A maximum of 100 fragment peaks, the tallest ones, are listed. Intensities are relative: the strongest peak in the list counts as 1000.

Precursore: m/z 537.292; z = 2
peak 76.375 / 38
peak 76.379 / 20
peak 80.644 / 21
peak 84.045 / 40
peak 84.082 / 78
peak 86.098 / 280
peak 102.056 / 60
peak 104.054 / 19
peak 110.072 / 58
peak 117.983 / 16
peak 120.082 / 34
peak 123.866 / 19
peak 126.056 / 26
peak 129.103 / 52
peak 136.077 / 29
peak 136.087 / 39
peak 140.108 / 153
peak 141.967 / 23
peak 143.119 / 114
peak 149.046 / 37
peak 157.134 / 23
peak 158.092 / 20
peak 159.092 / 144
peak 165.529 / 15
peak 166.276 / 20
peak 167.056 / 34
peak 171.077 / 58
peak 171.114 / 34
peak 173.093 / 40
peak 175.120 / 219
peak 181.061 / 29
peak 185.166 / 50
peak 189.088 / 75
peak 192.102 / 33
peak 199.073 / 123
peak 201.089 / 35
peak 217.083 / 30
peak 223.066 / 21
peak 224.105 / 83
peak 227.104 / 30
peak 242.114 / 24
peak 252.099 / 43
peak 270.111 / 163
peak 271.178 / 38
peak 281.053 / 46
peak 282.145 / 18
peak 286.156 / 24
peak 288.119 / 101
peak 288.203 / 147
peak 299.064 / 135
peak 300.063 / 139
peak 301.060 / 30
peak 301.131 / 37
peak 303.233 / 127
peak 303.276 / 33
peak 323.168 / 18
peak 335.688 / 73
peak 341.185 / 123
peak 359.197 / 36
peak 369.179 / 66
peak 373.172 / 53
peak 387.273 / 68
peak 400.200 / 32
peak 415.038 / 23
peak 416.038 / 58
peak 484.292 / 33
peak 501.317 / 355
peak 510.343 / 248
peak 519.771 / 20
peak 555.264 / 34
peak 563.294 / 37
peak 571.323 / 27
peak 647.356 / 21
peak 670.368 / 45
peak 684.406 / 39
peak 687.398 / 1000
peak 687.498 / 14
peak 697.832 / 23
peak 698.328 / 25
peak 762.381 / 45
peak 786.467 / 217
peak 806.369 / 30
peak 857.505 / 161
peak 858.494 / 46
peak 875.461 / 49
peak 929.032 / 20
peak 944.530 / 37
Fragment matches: y1 175.120 | y2 288.203 | y3 387.273 | y4 501.317 | y5 687.398 | y6 786.467 | y7 857.505 | y8 944.530 | b2 217.083 | b3 288.119 | y1-NH3 158.092 | y2-NH3 271.178 | y4-NH3 484.292 | y5-NH3 670.368 | y5-NH3^2 335.688 | b2-H2O 199.073 | b3-H2O 270.111 | b4-H2O 369.179 | b5-H2O 555.264 | a1 102.056 | a2 189.088 | internal-AV-CO 143.119 | internal-AV 171.114 | internal-VW 286.156 | internal-WN 301.131 | internal-VWN 400.200 | imm(E-H2O) 84.045 | imm(L/I) 86.098 | imm(W) 159.092
Peptide call: ESAVWNVLR, probability 0.99
Formula: C48H76N14O14; Calculated monoisotopic mass: 1072.5665 Da; Protein match: Necdin (NDN, Q99608); Protein positions: 207-215; Species: Homo sapiens; Precursor neutral mass: 1072.569 Da; Order taken from the database: none

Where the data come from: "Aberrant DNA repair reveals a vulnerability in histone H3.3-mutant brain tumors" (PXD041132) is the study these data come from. The sample material stems from Homo sapiens. Digestion of the proteins employed trypsin. Precursors were fragmented using HCD; instrument: Q Exactive HF.